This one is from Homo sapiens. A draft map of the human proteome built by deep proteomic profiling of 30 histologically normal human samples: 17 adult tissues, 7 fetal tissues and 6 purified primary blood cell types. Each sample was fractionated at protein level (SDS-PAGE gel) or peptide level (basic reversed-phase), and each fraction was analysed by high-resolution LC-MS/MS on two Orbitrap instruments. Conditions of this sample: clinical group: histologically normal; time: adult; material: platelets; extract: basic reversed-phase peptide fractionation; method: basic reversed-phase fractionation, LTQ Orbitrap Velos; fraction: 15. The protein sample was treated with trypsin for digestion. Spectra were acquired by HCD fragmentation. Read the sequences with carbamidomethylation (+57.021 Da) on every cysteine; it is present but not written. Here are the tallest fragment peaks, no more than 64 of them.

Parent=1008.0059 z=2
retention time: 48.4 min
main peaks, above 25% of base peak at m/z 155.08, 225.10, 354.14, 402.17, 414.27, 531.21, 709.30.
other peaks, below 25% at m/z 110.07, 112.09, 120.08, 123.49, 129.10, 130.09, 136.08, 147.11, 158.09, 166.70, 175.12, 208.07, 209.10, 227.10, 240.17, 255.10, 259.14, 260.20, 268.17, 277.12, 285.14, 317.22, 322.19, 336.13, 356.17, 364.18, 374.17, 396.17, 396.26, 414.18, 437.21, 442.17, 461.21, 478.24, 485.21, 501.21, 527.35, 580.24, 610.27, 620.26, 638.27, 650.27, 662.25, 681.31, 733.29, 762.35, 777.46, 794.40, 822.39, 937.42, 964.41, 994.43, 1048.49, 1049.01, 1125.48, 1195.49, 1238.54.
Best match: SHEFHAIN(deam)GMIYSLPGLK
Match probability: 99%
Modifications: deamidation on N8; Chemical formula: C92H139N23O26S; Theoretical neutral mass: 2013.9982 Da; Matched intensity: 69%; Backbone bonds with an ion: 15 of 17; Measured neutral mass: 2013.997 Da; Order not fixed by the main ion series: S1-H2, Y12-S13
Explained peaks: imm. H = 110.07, imm. F = 120.08, y1-H2O = 129.10, y1-NH3 = 130.09, imm. Y = 136.08, y1 = 147.11, int PG = 155.08, int HA = 209.10, b2 = 225.10, y2 = 260.20, int LPG = 268.17, int EF = 277.12, int FH = 285.14, y3 = 317.22, int HAI = 322.19, b3-H2O = 336.13, b3 = 354.14, int FHA = 356.17, int IYS = 364.18, int HEF-H2O = 396.17, y4-H2O = 396.26, int HEF = 414.18, y4 = 414.27, int HAIN(deam) = 437.21, int EFHA = 485.21, b4 = 501.21, y5 = 527.35, a5 = 610.27, b5-H2O = 620.26, b5 = 638.27, a6 = 681.31, b6 = 709.30, y7 = 777.46, b7 = 822.39, b8 = 937.42, b9 = 994.43, b10 = 1125.48